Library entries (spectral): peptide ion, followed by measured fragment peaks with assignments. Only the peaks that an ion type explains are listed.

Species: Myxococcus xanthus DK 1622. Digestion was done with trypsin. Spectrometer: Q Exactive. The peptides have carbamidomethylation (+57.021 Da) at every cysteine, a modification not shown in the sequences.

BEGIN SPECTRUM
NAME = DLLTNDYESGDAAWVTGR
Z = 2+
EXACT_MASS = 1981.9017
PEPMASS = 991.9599
M/Z | int | Annotation
175.119 | 27.2 | y1
187.144 | 6.3 | internal-LT-CO
201.124 | 70.3 | a2
215.139 | 21.4 | internal-LT
216.098 | 5.0 | internal-TN
229.119 | 100.0 | b2
232.140 | 33.8 | y2
313.114 | 4.7 | internal-TND-H2O
331.125 | 10.2 | internal-TND
333.188 | 68.0 | y3
342.202 | 23.6 | b3
432.259 | 55.6 | y4
443.249 | 16.9 | b4
444.212 | 9.3 | internal-LTND
618.336 | 37.5 | y5
655.293 | 7.8 | b6-NH3
689.371 | 21.6 | y6
760.409 | 40.3 | y7
932.455 | 36.6 | y9
1019.490 | 77.3 | y10
1148.531 | 54.8 | y11
1311.601 | 46.0 | y12
1426.625 | 24.4 | y13
1540.651 | 30.0 | y14
1641.719 | 37.7 | y15
END SPECTRUM
Match probability: 99%